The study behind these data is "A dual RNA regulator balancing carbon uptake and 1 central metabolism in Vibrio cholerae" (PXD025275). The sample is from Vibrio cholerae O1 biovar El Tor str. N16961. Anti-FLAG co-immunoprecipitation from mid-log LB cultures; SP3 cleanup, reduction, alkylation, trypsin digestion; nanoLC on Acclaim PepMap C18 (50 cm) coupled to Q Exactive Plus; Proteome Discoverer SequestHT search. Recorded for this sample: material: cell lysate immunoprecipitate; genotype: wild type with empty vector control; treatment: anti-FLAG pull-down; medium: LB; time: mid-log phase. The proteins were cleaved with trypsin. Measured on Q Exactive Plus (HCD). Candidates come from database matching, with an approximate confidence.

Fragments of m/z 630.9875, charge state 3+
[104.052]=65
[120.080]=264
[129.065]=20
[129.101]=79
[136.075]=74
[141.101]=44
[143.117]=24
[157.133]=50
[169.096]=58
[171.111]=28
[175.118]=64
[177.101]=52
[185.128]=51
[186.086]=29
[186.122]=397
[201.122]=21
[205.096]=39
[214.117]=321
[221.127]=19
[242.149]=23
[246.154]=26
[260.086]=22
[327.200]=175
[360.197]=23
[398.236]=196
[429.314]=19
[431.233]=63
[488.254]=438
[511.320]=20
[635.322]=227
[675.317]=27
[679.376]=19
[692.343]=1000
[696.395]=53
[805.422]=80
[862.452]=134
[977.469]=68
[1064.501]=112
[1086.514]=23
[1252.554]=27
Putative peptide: NVIAIGAGMSDGIGFGANAR (confident)
Chemical formula: C80H131N25O26S
Mass error: -0.6 ppm
Backbone bonds with an ion: 17 of 19
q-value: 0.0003
Protein match: Glycerol-3-phosphate dehydrogenase [NAD(P)+] (gpsA, Q9KNT0)
Residues: 204-223
Neutral mass: 1889.941 Da
Residues the ladder does not order: N1-V2, G6-A7
Fragment ions:
  104.05 imm M
  120.08 imm F
  129.07 internal GA
  143.12 internal IG-CO
  157.13 internal IA-CO
  171.11 internal IG
  175.12 y1
  177.10 internal GF-CO
  185.13 internal IA
  186.09 internal AN
  186.12 a2
  205.10 internal GF
  214.12 b2
  242.15 internal AIG
  246.15 y2
  260.09 internal SDG
  327.20 b3
  360.20 y3
  398.24 b4
  431.23 y4
  488.25 y5
  511.32 b5
  635.32 y6
  675.32 y7-NH3
  679.38 b8-NH3
  692.34 y7
  696.40 b8
  805.42 y8
  862.45 y9
  977.47 y10
  1064.50 y11
  1086.51 b12
  1252.55 y13